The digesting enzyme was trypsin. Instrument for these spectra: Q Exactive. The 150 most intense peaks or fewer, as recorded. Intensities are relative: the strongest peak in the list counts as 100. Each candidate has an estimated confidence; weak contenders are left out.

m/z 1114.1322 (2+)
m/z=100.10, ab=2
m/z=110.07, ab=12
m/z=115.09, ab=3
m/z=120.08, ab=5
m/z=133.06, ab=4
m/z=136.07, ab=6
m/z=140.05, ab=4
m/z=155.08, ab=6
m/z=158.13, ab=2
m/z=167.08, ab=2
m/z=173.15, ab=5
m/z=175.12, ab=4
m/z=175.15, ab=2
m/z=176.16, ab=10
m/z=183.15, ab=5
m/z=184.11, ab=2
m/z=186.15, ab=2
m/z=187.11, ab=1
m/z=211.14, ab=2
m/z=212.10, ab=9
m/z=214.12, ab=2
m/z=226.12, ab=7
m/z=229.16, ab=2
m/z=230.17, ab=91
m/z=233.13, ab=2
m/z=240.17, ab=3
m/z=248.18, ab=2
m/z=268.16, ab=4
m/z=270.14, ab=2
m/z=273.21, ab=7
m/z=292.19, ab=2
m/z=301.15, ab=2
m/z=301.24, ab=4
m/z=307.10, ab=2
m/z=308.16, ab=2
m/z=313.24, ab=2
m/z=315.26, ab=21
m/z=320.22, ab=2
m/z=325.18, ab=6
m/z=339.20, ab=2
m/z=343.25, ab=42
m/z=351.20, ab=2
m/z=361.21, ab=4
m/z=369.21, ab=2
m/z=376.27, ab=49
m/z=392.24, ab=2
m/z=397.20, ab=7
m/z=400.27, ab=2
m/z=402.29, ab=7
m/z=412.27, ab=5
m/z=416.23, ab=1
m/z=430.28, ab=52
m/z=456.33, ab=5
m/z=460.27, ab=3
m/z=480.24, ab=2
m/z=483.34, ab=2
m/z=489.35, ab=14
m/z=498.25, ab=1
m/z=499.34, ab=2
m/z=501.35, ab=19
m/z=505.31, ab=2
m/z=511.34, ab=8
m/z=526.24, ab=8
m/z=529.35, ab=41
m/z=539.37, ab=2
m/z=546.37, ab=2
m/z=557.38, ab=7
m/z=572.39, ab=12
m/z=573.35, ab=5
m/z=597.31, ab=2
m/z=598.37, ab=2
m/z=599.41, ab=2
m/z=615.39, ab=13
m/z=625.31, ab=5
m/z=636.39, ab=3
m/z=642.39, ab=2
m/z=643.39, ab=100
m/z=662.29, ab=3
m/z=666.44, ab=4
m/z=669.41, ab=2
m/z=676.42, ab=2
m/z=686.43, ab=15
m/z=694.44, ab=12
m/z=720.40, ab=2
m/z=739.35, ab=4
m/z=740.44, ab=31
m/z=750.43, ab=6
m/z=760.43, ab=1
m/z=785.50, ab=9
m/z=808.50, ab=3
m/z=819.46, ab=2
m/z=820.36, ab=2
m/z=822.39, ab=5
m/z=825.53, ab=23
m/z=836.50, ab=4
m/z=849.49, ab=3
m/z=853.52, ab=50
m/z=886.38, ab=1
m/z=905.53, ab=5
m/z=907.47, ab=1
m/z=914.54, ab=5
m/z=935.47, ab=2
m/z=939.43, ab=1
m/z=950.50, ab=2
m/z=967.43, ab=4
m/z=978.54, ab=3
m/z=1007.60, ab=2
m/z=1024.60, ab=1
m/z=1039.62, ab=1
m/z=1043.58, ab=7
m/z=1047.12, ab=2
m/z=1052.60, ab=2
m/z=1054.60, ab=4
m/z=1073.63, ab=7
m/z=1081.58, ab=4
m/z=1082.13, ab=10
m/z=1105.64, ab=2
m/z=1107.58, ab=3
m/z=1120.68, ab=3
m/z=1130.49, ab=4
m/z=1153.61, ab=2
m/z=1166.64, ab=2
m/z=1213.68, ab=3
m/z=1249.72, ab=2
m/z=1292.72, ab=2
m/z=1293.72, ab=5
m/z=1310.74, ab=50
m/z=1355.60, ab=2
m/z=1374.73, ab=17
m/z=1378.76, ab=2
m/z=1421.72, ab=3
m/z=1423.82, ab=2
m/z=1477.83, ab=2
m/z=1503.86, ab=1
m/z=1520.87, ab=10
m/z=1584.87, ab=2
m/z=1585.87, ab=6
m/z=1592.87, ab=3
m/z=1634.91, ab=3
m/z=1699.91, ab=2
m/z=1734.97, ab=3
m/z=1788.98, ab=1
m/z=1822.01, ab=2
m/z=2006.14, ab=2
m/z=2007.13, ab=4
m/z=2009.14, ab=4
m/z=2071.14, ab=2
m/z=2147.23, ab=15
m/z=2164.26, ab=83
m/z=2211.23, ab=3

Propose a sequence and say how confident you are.
* [TMT6plex]-LSVNPIPGIEEVNM[Oxidation]IK[TMT6plex] (very strong, 99%)

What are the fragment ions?
155.08: int. PG
183.15: int. PI-CO
184.11: int. NP-CO
187.11: int. SV
211.14: int. PI
212.10: int. NP
214.12: int. VN
230.17: cleaved tag
268.16: int. IPG
301.15: int. SVN
315.26: a1
325.18: int. NPI
343.25: b1
376.27: y1
397.20: int. PGIE
402.29: a2
412.27: b2-H2O
430.28: b2
489.35: y2
501.35: a3
511.34: b3-H2O
526.24: int. PGIEE
529.35: b3
572.39: y3-CH4SO
615.39: a4
625.31: int. PGIEEV
636.39: y3
643.39: b4
686.43: y4-CH4SO
740.44: b5
750.43: y4
785.50: y5-CH4SO
825.53: a6
836.50: b6-NH3
849.49: y5
853.52: b6
914.54: y6-CH4SO
978.54: y6
1007.60: b8
1043.58: y7-CH4SO
1082.13: p-CH4SO²⁺
1107.58: y7
1120.68: b9
1213.68: y9-CH4SO
1249.72: b10
1310.74: y10-CH4SO
1374.73: y10
1378.76: b11
1423.82: y11-CH4SO
1477.83: b12
1520.87: y12-CH4SO
1584.87: y12
1634.91: y13-CH4SO

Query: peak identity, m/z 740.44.
Ion: b5. m/z: 740.44. Corresponds to the first 5 residues (LSVNP), charge 1+.

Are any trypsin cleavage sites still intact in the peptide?
None present.

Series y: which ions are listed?
y1, y2, y3, y4, y5, y6, y7, y10 and y12.

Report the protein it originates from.
Transcription factor BTF3 (NEMVEDRAFT_v1g202084, A7RTW0), residues 46 to 61.